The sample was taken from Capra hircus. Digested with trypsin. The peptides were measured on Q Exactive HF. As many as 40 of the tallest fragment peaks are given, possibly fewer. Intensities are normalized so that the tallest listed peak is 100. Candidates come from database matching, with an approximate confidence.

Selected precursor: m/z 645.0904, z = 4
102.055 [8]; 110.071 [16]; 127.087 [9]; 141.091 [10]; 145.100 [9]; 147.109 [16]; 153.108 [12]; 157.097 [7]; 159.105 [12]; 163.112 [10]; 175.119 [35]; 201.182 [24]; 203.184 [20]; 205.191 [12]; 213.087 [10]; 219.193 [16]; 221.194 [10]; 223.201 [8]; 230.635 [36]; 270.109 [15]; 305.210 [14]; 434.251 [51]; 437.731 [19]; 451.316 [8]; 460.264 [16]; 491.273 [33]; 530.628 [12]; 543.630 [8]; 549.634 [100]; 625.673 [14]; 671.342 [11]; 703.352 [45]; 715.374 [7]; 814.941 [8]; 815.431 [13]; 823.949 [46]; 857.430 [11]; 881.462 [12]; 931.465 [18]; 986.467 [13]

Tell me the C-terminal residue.
That is arginine (R).

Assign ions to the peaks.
{"y1 +R": 175.119, "y3 +RE": 460.264, "y3²⁺": 230.635, "y6²⁺ +WLD": 437.731, "y10³⁺": 530.628, "y11²⁺ +G": 823.949, "y11³⁺": 549.634, "y12²⁺ +D": 881.462, "y13³⁺ +L": 625.673, "y16³⁺ +GPD": 715.374, "b1 +(+304.21)-E": 434.251, "b2 +G": 491.273, "b4 +PD": 703.352, "b6 +LD": 931.465, "y5-NH3": 671.342, "y6-NH3": 857.430, "y7-NH3": 986.467, "y11-H2O²⁺": 814.941, "y11-NH3²⁺": 815.431, "internal-PD": 213.087, "internal-GPD": 270.109, "E immonium": 102.055, "cleaved tag": 305.210}

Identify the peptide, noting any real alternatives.
1. (+304.21)-EGPDLDGPGK(+304.21)EWLDRER, very high, 99%

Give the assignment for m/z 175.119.
Assignment for m/z 175.119: y1, i.e. the last residue (R), charge 1+.

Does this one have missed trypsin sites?
2, after K10 and R15.